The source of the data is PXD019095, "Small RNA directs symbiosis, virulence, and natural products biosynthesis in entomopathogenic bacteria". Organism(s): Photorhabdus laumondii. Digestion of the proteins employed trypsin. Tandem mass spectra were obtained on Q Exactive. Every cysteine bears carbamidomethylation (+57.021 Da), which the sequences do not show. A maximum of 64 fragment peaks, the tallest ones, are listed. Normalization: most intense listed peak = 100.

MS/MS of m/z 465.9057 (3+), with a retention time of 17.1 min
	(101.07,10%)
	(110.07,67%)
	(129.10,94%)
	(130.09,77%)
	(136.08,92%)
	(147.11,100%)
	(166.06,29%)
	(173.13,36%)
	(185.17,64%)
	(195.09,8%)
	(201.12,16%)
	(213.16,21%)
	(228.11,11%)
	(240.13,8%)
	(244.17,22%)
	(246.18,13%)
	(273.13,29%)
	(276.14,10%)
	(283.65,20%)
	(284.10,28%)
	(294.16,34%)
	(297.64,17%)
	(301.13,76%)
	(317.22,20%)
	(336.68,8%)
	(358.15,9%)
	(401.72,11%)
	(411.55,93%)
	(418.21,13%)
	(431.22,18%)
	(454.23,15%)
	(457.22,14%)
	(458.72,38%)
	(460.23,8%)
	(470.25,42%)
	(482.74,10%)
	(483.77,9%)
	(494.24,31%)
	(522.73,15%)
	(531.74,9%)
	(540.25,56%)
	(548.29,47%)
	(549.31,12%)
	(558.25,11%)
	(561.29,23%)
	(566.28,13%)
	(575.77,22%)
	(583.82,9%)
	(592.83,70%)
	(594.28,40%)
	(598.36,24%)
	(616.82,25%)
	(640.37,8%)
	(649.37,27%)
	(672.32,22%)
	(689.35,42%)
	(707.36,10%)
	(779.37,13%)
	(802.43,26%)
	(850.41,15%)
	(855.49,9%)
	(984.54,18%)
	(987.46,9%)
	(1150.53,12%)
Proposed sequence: YHGVHIQEDAVK (secure, 99%)
Mods: none
Chemical formula: C62H94N18O19
Precursor mass error: +0.7 ppm
Matched intensity: 66%
Measured neutral mass: 1394.695 Da
Identified fragments:
	(101.07,10%) "Imm-Q"
	(110.07,67%) "Imm-H"
	(129.10,94%) "y(1)-H2O"
	(130.09,77%) "y(1)-NH3"
	(136.08,92%) "Imm-Y"
	(147.11,100%) "y(1)"
	(166.06,29%) "unknown"
	(173.13,36%) "unknown"
	(185.17,64%) "unknown"
	(195.09,8%) "internal-HG"
	(201.12,16%) "unknown"
	(213.16,21%) "unknown"
	(228.11,11%) "unknown"
	(240.13,8%) "unknown"
	(244.17,22%) "unknown"
	(246.18,13%) "y(2)"
	(273.13,29%) "a(2)"
	(276.14,10%) "unknown"
	(283.65,20%) "unknown"
	(284.10,28%) "unknown"
	(294.16,34%) "internal-HGV"
	(297.64,17%) "b(5) 2+"
	(301.13,76%) "b(2)"
	(317.22,20%) "y(3)"
	(336.68,8%) "unknown"
	(358.15,9%) "b(3)"
	(401.72,11%) "y(7) 2+"
	(411.55,93%) "y(11) 3+"
	(418.21,13%) "b(7) 2+"
	(431.22,18%) "internal-HGVH"
	(454.23,15%) "unknown"
	(457.22,14%) "b(4)"
	(458.72,38%) "unknown"
	(460.23,8%) "p-NH3 3+"
	(470.25,42%) "y(8) 2+"
	(482.74,10%) "b(8) 2+"
	(483.77,9%) "unknown"
	(494.24,31%) "unknown"
	(522.73,15%) "unknown"
	(531.74,9%) "b(9)-NH3 2+"
	(540.25,56%) "b(9) 2+"
	(548.29,47%) "y(10) 2+"
	(549.31,12%) "unknown"
	(558.25,11%) "unknown"
	(561.29,23%) "y(5)"
	(566.28,13%) "a(5)"
	(575.77,22%) "b(10) 2+"
	(583.82,9%) "unknown"
	(592.83,70%) "unknown"
	(594.28,40%) "b(5)"
	(598.36,24%) "unknown"
	(616.82,25%) "y(11) 2+"
	(640.37,8%) "unknown"
	(649.37,27%) "unknown"
	(672.32,22%) "y(6)-NH3"
	(689.35,42%) "y(6)"
	(707.36,10%) "b(6)"
	(779.37,13%) "unknown"
	(802.43,26%) "y(7)"
	(850.41,15%) "unknown"
	(855.49,9%) "unknown"
	(984.54,18%) "unknown"
	(987.46,9%) "unknown"
	(1150.53,12%) "b(10)"